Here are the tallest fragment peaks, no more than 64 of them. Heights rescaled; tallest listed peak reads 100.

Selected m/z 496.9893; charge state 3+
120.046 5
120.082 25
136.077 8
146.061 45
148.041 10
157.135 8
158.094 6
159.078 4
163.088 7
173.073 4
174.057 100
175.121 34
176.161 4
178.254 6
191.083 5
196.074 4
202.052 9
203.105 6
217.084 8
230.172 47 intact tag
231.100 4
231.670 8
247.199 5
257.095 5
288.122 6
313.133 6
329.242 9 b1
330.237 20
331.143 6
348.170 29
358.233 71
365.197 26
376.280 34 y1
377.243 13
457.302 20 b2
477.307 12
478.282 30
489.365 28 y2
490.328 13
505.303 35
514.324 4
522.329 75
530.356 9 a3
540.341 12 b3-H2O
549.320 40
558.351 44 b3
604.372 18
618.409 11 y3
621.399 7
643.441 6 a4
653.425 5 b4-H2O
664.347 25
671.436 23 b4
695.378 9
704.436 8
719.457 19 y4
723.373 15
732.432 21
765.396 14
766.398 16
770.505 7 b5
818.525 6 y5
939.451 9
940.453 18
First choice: [TMT6plex]-VQTIVTELK[TMT6plex]
Conf.: 99%
Not ruled out: none found
PTMs: a TMT 6/10/11-plex tag on the N-terminus and a TMT 6/10/11-plex tag on K9
Theoretical neutral mass: 1487.9329 Da
Intensity explained: 24%
Protein: Transcription termination/antitermination protein NusA (nusA, B8FR09)
Position in protein: 258-266
Organism: Desulfitobacterium hafniense
Observed mass: 1487.946 Da

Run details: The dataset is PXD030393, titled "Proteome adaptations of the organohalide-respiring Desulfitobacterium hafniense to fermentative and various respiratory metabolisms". The sample derives from Desulfitobacterium hafniense DCB-2. Recorded for this sample: strain: DCB-2; material: cells; extract: OFF-Gel peptide fraction; fraction: 07. Digestion was done with trypsin. Mass spectrometer: Orbitrap Fusion Lumos. Fragmentation method: HCD.